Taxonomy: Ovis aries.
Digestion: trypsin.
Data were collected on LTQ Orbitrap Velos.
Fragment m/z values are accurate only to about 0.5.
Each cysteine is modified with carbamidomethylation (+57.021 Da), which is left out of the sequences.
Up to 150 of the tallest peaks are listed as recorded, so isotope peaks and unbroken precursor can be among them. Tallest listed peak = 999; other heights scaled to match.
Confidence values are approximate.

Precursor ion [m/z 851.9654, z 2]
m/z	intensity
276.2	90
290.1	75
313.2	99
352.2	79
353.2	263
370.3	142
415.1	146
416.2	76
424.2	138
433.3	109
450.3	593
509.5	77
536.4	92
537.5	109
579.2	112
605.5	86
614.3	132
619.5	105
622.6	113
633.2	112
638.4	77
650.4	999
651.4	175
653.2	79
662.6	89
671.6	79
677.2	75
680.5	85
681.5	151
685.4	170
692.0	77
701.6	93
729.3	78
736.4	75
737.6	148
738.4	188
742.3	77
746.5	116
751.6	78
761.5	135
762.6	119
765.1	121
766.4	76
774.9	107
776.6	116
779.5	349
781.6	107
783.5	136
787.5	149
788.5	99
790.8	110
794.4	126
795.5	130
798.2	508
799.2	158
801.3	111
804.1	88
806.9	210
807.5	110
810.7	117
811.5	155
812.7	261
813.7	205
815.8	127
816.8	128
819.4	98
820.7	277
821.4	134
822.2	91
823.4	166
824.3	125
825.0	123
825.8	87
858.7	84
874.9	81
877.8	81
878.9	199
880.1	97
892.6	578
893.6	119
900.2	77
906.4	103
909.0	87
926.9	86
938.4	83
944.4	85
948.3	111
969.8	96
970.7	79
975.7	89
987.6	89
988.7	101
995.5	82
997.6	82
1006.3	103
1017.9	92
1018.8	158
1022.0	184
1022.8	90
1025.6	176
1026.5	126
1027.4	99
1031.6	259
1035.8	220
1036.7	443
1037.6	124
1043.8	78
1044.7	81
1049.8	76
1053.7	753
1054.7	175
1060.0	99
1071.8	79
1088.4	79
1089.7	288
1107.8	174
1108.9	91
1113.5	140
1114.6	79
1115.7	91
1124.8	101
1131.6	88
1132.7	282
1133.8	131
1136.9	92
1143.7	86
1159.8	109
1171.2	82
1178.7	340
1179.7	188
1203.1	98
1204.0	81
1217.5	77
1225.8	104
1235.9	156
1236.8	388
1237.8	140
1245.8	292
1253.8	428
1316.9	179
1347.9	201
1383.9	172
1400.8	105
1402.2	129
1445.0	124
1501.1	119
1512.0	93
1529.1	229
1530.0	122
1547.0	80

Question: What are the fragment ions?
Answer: 450.3: y3 +FQR, 650.4: y5 +AE, 779.5: y6 +E, 892.6: y7 +L, 370.3: b3 +QLQ, 811.5: b7, 1053.7: b9 +LE, 1253.8: b11 +AE, 1400.8: b12 +F, 433.3: y3-NH3, 1031.6: y8-NH3, 352.2: b3-H2O, 424.2: b4-NH3, 536.4: b5-H2O, 638.4: b6-NH3, 1036.7: b9-NH3, 1236.8: b11-NH3, 651.4: y5+i, 893.6: y7+i, 1037.6: b9-NH3+i, 1054.7: b9+i, 1237.8: b11-NH3+i

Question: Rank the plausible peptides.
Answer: QLQALTRLEAEFQR
Conf.: 0.99

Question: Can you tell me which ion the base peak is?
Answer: Peak m/z 650.4 -> y5: the last 5 residues (AEFQR), charge 1+.